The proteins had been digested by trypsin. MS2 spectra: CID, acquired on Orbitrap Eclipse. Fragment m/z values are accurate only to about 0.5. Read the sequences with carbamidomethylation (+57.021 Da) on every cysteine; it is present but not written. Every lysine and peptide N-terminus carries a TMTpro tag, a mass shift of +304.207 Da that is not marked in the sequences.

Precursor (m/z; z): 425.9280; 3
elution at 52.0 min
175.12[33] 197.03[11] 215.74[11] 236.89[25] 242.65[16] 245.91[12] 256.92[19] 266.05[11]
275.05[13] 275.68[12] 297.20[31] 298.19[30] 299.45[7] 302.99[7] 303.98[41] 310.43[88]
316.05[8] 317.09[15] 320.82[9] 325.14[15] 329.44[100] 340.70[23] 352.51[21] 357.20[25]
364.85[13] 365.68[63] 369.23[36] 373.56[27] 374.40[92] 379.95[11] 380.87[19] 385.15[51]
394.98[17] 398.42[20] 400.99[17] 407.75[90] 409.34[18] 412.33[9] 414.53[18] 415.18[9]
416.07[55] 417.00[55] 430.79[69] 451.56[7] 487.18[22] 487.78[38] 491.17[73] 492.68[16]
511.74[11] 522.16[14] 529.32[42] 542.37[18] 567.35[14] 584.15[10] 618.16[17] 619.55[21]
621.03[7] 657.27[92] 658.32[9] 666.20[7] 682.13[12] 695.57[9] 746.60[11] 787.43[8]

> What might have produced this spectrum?
SVQQLIQR
Probability: 0.99

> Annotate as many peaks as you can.
* 175.12 = y1
* 302.99 = y2
* 329.44 = y5^2
* 374.40 = b4^2
* 416.07 = y3
* 430.79 = b5^2
* 487.78 = b6^2
* 491.17 = b2
* 529.32 = y4
* 657.27 = y5
* 658.32 = y5 13C

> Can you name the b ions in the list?
b2, b4, b5 and b6.

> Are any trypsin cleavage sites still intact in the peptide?
The peptide contains none.

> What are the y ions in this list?
y1, y2, y3, y4 and y5.